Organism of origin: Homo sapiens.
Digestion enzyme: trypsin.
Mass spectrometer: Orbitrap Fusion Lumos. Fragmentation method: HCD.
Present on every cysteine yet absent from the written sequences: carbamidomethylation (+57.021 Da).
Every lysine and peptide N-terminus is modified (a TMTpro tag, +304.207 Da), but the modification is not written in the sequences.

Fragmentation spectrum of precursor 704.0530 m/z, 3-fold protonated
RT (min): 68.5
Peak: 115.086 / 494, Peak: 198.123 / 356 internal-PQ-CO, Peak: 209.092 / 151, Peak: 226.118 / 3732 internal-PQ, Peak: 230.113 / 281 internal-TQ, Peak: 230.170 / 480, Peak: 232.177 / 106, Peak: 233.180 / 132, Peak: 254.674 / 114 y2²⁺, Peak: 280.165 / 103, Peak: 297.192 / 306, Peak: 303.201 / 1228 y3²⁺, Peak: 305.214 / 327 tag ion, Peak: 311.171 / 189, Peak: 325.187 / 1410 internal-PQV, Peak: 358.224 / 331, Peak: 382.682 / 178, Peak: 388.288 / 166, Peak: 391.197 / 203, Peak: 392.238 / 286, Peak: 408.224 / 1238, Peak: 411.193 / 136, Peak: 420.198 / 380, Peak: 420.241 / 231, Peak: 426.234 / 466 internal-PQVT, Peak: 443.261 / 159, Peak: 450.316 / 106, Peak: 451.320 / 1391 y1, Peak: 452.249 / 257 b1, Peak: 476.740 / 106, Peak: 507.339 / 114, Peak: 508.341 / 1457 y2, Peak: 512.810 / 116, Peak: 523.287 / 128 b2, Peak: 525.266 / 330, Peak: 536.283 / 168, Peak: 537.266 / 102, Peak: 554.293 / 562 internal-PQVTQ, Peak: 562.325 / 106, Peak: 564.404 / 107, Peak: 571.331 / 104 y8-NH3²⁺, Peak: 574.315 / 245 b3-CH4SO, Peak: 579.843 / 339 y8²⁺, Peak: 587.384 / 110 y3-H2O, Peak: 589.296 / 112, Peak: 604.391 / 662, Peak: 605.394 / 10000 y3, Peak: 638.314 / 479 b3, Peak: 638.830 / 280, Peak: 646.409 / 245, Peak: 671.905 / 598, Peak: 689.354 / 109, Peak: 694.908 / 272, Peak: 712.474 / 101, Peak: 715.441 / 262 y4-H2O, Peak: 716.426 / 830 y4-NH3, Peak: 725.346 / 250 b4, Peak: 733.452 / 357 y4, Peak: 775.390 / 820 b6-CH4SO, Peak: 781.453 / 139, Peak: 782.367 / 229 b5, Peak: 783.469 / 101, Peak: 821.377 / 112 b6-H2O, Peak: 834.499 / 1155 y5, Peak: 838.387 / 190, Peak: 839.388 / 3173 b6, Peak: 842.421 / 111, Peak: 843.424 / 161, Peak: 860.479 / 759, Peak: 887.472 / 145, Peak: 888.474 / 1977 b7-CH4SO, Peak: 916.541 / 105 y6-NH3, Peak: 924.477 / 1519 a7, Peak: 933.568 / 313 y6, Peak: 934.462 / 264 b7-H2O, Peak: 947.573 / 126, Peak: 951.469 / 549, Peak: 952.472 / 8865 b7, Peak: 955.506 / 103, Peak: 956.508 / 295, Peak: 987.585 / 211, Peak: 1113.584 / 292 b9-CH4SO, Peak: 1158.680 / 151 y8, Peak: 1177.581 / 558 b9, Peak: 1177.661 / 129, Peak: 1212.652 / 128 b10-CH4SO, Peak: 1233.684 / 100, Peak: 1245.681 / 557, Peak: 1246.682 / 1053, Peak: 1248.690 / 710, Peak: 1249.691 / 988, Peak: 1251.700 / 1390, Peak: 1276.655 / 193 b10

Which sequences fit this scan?
M(+15.99)ADSGGLPQVTQPGK
Match confidence: 0.99
Competing matches: -

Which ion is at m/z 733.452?
m/z 733.452, ion y4, the last 4 residues (QPGK), charge 1+.

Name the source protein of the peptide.
Protein NDRG4 (NDRG4, Q9ULP0), residues 260 to 274.